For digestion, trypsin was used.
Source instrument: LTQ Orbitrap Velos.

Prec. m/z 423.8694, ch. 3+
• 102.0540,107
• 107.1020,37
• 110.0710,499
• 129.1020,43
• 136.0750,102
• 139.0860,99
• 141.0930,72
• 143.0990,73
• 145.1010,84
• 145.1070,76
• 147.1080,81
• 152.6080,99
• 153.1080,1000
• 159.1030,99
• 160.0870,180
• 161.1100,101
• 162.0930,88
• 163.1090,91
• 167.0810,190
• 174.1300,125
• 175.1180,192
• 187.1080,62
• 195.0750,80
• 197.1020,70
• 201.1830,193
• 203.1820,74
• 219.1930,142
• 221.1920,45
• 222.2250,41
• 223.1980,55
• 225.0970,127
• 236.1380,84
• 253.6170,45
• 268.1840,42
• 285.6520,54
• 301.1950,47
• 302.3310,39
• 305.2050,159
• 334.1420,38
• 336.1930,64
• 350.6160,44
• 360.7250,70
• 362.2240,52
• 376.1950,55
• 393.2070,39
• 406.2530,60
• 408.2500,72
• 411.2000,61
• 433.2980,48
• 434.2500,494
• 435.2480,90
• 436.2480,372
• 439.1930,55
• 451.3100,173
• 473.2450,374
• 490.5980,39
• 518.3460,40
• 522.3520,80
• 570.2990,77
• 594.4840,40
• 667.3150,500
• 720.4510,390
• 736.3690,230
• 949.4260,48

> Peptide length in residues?
Its length is 8 residues.

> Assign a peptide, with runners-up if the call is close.
(itraq8)-MPS(ph)PPNSR [near certain]

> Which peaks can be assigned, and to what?
175.1180 = y1 | 285.6520 = y5(2+) | 376.1950 = y3 | 436.2480 = b1 | 473.2450 = y4 | 570.2990 = y5 | 736.3690 = y7-H3PO4

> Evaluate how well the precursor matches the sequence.
The calculated m/z is 423.8703, so the error is -2.2 ppm.

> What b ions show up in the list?
b1.